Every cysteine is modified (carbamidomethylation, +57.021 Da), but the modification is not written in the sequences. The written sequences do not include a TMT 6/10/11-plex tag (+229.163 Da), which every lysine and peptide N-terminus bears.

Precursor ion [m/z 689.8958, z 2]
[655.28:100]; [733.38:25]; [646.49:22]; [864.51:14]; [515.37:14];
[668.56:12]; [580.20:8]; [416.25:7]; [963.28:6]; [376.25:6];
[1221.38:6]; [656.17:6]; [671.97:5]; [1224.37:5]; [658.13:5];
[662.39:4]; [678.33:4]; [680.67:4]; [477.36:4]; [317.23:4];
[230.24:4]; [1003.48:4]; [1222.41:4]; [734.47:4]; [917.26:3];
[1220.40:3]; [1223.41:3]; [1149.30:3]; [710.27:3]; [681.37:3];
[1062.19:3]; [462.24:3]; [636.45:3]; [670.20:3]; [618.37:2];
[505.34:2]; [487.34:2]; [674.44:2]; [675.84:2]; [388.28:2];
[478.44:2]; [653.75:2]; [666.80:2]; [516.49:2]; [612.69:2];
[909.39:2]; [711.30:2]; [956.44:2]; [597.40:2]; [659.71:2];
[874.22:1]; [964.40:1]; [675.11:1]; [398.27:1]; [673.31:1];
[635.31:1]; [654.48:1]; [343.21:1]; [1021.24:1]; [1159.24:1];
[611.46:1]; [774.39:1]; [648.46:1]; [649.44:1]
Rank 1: SVVMPMEK
Est. probability: 0.99
Also possible: -
Mods: only the fixed ones
Chemical formula: C55[13C]8H109N11[15N]2O16S2
Precursor error: +0.3 ppm
Backbone bonds with an ion: 7 of 7
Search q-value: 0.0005
Protein's organism: Homo sapiens
Observed mass: 1377.777 Da
Fragment matches:
317.23: b1
376.25: y1
388.28: a2
398.27: b2-H2O
416.25: b2
505.34: y2
515.37: b3
516.49: b3 isotope
636.45: y3
646.49: b4
733.38: y4
734.47: y4 isotope
864.51: y5
1003.48: b7

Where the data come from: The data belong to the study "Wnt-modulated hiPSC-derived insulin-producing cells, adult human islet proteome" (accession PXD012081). Taxonomy: Homo sapiens. Sample conditions: run type: fraction series; material: hiPSC-derived pancreatic endocrine cells and adult pancreatic islets (mixed in TMT pool); extract: basic pH reversed-phase peptide fraction. Enzymatic digestion was performed using trypsin. Run on Orbitrap Fusion, fragmented with CID. Fragment m/z values are accurate only to about 0.5.